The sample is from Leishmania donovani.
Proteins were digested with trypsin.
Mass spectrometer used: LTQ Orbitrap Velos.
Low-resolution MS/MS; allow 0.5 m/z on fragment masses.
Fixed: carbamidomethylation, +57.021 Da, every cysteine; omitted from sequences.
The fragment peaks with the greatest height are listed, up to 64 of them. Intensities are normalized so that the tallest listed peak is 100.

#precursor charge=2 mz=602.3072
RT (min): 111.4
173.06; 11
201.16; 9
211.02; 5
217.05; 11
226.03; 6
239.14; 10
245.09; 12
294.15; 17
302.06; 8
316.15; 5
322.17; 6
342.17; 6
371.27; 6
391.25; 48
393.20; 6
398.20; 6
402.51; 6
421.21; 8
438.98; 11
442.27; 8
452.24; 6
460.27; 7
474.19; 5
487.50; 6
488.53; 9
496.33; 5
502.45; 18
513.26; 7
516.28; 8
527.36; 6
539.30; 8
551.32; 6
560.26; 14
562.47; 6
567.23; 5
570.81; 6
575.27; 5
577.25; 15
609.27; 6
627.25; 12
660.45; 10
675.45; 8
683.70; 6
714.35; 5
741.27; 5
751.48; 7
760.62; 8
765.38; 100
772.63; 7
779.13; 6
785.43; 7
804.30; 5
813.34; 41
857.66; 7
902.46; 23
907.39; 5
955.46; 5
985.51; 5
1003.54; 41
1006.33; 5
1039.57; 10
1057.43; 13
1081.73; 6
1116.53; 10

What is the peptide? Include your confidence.
TVTHGMWPFK (near certain)

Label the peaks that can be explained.
y2 at 294.15, y3 at 391.25, y4 at 577.25, y6 at 765.38, y7 at 902.46, y8 at 1003.54, y8^2 at 502.45, b2 at 201.16, b3 at 302.06, b5 at 496.33, b6 at 627.25, b7 at 813.34, b9 at 1057.43, y4-17 at 560.26, y8-18 at 985.51, b4-18 at 421.21, b6-18 at 609.27, b9-18 at 1039.57, a2 at 173.06, a7 at 785.43

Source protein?
60S ribosomal protein L7 family protein (CGC20_4660, A0A504XVT8), residues 226 to 235; number of other genes with the same peptide: 4.